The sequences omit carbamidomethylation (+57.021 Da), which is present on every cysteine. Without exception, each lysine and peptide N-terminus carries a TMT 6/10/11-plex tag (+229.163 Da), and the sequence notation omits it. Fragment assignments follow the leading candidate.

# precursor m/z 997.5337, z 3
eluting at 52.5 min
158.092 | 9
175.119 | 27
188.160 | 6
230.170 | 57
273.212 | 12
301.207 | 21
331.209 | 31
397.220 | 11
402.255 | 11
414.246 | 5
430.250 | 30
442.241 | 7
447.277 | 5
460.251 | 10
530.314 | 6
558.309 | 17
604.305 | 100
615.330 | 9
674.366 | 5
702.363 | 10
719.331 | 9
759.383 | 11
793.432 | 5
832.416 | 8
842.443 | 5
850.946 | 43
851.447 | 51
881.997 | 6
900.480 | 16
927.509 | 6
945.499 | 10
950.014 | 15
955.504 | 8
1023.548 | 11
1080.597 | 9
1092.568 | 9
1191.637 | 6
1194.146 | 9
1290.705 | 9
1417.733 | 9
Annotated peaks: y(1) +R at 175.119, y(3) +GV at 331.209, y(4) +E at 460.251, y(6) +GS at 604.305, y(7) +D at 719.331, y(8) +I at 832.416, y(9) +L at 945.499, y(10) +F at 1092.568, y(11) +V at 1191.637, y(12) +V at 1290.705, y(14)++ +KD at 881.997, b(1) +A at 301.207, b(2) +E at 430.250, b(3) +Q at 558.309, b(4) +G at 615.330, b(5) +S at 702.363, b(6) +G at 759.383, b(8) +PV at 955.504, b(12)++ at 793.432, b(13)++ +D at 850.946, b(14)++ +V at 900.480, b(15)++ +V at 950.014, b(16)++ +F at 1023.548, b(19)++ +LID at 1194.146, y(1)-NH3 at 158.092, y(4)-H2O at 442.241, a(1) at 273.212, a(2) at 402.255, a(3) at 530.314, a(5) at 674.366, a(8) at 927.509, cleaved tag at 230.170, b(13)++ 13C at 851.447
Candidate: AEQGSGPVSGEKDVVFLIDGSEGVR - 99%
PTMs: only the fixed ones
Bonds covered: 19 of 24
Residues the ladder does not order: P7-V8, S9-E11, G20-S21, G23-V24

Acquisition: Species: Mus musculus. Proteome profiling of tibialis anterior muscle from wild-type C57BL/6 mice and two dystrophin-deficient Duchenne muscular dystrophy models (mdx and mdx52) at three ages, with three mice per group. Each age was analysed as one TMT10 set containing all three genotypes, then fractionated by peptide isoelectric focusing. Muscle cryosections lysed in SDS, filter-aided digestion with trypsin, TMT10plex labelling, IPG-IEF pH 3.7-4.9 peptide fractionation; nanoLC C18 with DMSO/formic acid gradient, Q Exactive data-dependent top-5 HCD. Sample details: strain: C57BL/6 background; material: tibialis anterior muscle; health: mixed: healthy and Duchenne muscular dystrophy models; multiplexed genotypes: wild type, mdx, mdx52 (3 mice each); fraction: IEF fraction 13. The digestion used trypsin. Fragmentation was carried out by HCD, with Q Exactive as the instrument.